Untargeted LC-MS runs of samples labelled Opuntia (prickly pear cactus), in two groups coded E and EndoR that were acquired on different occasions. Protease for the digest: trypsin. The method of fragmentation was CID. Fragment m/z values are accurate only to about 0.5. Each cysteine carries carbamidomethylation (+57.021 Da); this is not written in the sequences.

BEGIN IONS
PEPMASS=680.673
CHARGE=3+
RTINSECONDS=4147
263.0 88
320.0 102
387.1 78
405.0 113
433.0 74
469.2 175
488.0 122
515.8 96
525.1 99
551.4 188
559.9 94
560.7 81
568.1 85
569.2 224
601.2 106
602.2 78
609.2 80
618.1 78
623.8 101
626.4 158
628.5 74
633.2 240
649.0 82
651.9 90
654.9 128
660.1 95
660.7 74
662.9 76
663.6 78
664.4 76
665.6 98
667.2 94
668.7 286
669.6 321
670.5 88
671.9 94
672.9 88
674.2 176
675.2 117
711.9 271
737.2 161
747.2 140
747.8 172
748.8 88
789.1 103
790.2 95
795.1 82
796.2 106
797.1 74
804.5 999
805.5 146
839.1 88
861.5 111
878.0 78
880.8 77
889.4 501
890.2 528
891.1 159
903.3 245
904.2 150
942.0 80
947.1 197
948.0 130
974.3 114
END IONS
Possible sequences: {"FDGLNAPETVANDPVIAFK, carrying a sodium ion in place of a proton (+21.982 Da) at an undetermined site": "90%"}
Peak annotations: 674.2 [y6], 789.1 [y7], 903.3 [y8], 974.3 [y9], 488.0 [y9(2+)], 663.6 [y12(2+)], 711.9 [y13(2+)], 747.2 [y14(2+)], 804.5 [y15(2+)], 889.4 [y17(2+)], 263.0 [b2], 320.0 [b3], 433.0 [b4], 618.1 [b6], 569.2 [b11(2+)], 626.4 [b12(2+)], 904.2 [y8 M+1]